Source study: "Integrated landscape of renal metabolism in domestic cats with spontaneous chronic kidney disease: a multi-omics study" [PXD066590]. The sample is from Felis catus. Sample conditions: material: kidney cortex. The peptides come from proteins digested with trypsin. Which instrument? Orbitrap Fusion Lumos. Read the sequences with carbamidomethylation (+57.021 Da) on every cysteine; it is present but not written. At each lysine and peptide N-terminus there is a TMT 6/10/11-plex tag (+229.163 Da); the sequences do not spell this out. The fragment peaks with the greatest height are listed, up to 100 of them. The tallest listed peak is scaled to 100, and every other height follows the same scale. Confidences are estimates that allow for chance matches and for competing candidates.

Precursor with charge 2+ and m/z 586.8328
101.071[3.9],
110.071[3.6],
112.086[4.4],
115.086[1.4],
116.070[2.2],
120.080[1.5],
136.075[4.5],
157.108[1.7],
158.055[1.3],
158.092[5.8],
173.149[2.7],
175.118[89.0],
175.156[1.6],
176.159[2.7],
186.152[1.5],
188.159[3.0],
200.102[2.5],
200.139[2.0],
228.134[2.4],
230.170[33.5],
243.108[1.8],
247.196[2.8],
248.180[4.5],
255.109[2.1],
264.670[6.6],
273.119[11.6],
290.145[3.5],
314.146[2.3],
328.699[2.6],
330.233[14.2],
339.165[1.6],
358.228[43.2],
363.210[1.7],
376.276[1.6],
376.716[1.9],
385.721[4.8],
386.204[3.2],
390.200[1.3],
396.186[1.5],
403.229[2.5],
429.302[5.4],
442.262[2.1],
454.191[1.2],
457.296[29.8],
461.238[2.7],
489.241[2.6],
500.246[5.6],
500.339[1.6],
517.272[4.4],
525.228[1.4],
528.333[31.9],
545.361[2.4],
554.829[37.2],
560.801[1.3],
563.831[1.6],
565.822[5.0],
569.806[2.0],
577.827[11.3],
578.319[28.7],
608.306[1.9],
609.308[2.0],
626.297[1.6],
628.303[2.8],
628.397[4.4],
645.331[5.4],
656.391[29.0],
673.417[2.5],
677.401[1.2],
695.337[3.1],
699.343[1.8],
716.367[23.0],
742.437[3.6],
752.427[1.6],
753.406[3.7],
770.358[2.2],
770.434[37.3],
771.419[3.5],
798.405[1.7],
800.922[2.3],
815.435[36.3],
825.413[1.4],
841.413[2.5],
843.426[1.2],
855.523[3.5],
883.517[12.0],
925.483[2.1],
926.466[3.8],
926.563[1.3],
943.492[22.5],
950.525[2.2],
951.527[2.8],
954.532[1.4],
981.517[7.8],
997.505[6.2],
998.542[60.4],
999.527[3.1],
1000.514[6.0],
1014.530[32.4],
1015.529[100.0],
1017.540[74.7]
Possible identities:
1. QVAQNLDR, 0.99
Formula: C46[13C]4H86N15[15N]O16 | Calculated mass: 1171.6512 Da | Precursor error: -0.2 ppm | Explained intensity: 59% | Protein match: Multifunctional fusion protein (ALDH4A1, A0ABI7YPM2) | Location: 297-304 | Protein's organism: Felis catus | Neutral mass: 1171.651 Da | Order not fixed by the main ion series: none
Labelled peaks:
y1	175.118
y2	290.145
y3	403.229
y4	517.272
y5	645.331
y6	716.367
y7	815.435
b1	358.228
b2	457.296
b3	528.333
b4	656.391
b5	770.434
b6	883.517
b7	998.542
y1-H2O	157.108
y1-NH3	158.092
y2-NH3	273.119
y3-NH3	386.204
y4-NH3	500.246
y5-NH3	628.303
y6-NH3	699.343
y7-NH3	798.405
b5-H2O	752.427
b5-NH3	753.406
b7-NH3	981.517
a1	330.233
a2	429.302
a3	500.339
a4	628.397
a5	742.437
a6	855.523
parent-H2O 2+	577.827
parent-NH3 2+	578.319
int. AQ	200.102
int. NL-CO	200.139
int. NL	228.134
int. QN	243.108
int. AQN	314.146
imm(Q)	101.071
imm(R-NH3)	112.086
tag ion	230.170